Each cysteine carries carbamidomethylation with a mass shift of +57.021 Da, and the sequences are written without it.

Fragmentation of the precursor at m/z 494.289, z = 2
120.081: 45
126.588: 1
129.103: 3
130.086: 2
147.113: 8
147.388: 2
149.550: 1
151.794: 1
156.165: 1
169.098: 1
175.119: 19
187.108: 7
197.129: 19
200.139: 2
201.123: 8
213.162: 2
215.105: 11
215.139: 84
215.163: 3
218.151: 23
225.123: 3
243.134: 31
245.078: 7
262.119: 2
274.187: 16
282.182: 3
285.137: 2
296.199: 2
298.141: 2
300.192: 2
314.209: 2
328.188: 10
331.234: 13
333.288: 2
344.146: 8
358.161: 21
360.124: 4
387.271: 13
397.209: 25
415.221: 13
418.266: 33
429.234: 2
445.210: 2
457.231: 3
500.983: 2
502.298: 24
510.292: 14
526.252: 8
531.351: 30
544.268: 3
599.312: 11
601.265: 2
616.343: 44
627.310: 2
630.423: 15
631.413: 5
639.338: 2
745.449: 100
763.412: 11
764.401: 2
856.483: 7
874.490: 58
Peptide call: LEDVISIAK [very strong, 99%]
Modified residues: none; Molecular formula: C44H78N10O15; Calculated mass: 986.5648 Da; Bonds covered: 8 of 8; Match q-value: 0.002; Termini: one end was not made by the enzyme
Ion assignments:
- y1-H2O, 129.103
- y1-NH3, 130.086
- y1, 147.113
- internal DV-CO, 187.108
- y2-H2O, 200.139
- y2-NH3, 201.123
- internal VI, 213.162
- internal DV, 215.105
- a2, 215.139
- y2, 218.151
- b2-H2O, 225.123
- b2, 243.134
- internal ED, 245.078
- internal VIS-H2O, 282.182
- internal VIS, 300.192
- y3-NH3, 314.209
- internal DVI, 328.188
- y3, 331.234
- internal EDV, 344.146
- b3, 358.161
- internal DVIS, 415.221
- y4, 418.266
- y8-NH3^2+, 429.234
- b4, 457.231
- y5, 531.351
- y6, 630.423
- b6-H2O, 639.338
- y7, 745.449
- y8-H2O, 856.483
- y8, 874.490

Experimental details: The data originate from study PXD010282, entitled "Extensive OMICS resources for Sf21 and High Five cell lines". Species in the dataset: Spodoptera frugiperda and Trichoplusia ni. Sample details: strain: High Five; material: cells; extract: tryptic peptides, high pH reversed-phase prefractionated; method: MaxQuant Andromeda peak list, HCD FTMS. Digestion: trypsin. Where isotope peaks gave a fragment's charge, it was converted to its singly charged m/z.